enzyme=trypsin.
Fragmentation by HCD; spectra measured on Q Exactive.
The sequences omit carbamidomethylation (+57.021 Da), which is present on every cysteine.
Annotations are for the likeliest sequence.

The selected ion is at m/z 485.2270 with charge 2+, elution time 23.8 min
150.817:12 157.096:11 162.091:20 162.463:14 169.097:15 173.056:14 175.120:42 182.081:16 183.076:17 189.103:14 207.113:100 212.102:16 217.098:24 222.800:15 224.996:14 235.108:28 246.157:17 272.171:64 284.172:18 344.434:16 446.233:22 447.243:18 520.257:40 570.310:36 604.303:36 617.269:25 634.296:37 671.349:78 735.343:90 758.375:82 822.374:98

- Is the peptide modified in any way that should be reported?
  Yes, namely oxidation on M6.

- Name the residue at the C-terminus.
  R, that is, arginine.

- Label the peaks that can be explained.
  y1 175.120
y2 272.171
y4 520.257
y5 634.296
y6 735.343
y7 822.374
b2 235.108
y5-NH3 617.269
y6-CH4SO 671.349
y7-CH4SO 758.375
b2-H2O 217.098
a2 207.113

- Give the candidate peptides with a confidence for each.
  1. FSTNTM(ox)PR	99%

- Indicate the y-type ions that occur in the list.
  y1, y2, y4, y5, y6 and y7.

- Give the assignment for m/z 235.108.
  Ion b2 is the peak at m/z 235.108: the first 2 residues (FS), charge 1+.

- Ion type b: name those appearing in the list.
  b2.